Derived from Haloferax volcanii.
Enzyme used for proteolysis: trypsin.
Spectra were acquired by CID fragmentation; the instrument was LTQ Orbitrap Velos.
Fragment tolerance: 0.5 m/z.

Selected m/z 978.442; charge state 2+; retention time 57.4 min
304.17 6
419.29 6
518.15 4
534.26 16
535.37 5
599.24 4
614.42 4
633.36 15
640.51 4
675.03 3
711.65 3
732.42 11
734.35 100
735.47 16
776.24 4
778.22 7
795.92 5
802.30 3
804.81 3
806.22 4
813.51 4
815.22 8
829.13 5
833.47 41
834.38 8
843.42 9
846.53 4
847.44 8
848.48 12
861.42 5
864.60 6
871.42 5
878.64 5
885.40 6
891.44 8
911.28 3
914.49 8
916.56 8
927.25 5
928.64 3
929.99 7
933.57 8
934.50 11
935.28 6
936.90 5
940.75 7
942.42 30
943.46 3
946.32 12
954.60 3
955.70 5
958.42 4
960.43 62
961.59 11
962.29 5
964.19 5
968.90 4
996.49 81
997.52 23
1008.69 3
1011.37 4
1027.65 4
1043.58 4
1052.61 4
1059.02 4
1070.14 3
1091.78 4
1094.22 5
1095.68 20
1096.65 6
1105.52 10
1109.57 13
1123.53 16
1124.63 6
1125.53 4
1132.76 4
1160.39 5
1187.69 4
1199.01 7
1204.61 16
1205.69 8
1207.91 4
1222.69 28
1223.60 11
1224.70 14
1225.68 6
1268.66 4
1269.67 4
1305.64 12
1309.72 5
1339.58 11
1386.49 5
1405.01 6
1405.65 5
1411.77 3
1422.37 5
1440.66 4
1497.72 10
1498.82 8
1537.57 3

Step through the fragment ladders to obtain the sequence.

The neutral mass of the precursor (m/z 978.442, 2+) is 1954.869 Da.

From a start of water plus a proton (19.018), the y ions read from the C-terminal end:
y2 304.17: +285.15 = a gap that could be E + R, or V + W
y3 419.29: +115.12 = D
y4 534.26: +114.97 = D
y5 633.36: +99.10 = V
y6 734.35: +100.99 = T
y7 833.47: +99.12 = V
y8 996.49: +163.02 = Y
y9 1095.68: +99.19 = V
y10 1224.70: +129.02 = E
y11 1339.58: +114.88 = D
y12 1440.66: +101.08 = T
y13 1497.72: +57.06 = G
Gap from the last y ion to MH+: 458.16 = an unresolved gap

Start at 1.007 (a proton) and follow the b series from the N-terminus:
b? 732.42: +731.41 = an unresolved gap
b? 861.42: +129.00 = E
b? 960.43: +99.01 = V
b? 1123.53: +163.10 = Y
b? 1222.69: +99.16 = V

Result: (458.16 Da)GTDEVYVTVDD(285.15 Da), incomplete where a mass is shown.

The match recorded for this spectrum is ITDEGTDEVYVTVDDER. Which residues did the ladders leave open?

- ITDE: calculated 458.201, observed 458.16
- ER: calculated 285.144, observed 285.15
The whole peptide comes to 1954.864 Da, against 1954.869 measured.

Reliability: near certain, 99%
Ions assigned: 304.17 is y2; 419.29 is y3; 534.26 is y4; 535.37 is y4 M+1; 599.24 is b6-H2O; 633.36 is y5; 732.42 is b7; 734.35 is y6; 735.47 is y6 M+1; 833.47 is y7; 834.38 is y7 M+1; 843.42 is b8-H2O; 861.42 is b8; 871.42 is y15²⁺; 942.42 is b9-H2O; 943.46 is b9-H2O M+1; 960.43 is b9; 961.59 is b9 M+1; 996.49 is y8; 997.52 is y8 M+1; 1095.68 is y9; 1096.65 is y9 M+1; 1105.52 is b10-H2O; 1123.53 is b10; 1124.63 is b10 M+1; 1204.61 is b11-H2O; 1205.69 is b11-H2O M+1; 1222.69 is b11; 1223.60 is b11 M+1; 1224.70 is y10; 1225.68 is y10 M+1; 1305.64 is b12-H2O; 1339.58 is y11; 1440.66 is y12; 1497.72 is y13; 1498.82 is y13 M+1